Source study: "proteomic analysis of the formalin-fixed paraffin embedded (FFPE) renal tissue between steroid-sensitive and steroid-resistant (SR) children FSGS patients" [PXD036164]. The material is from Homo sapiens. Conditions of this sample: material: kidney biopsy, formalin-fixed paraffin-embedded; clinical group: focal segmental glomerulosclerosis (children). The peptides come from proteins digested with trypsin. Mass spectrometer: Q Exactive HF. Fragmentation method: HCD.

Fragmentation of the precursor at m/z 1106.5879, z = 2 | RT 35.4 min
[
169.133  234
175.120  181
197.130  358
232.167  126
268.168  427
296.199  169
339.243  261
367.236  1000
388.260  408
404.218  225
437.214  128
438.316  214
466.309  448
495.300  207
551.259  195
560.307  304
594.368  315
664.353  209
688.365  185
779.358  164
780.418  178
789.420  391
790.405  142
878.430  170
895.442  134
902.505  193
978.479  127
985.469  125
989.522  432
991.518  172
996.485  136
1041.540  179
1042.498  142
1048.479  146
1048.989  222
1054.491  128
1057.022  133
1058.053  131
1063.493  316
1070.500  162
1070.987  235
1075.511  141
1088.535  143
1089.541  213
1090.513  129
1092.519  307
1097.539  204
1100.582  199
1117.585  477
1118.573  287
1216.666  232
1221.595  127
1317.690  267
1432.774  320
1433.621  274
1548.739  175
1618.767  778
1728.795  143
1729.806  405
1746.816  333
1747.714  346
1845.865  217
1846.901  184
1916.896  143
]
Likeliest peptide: none found
Observed mass: 2211.161 Da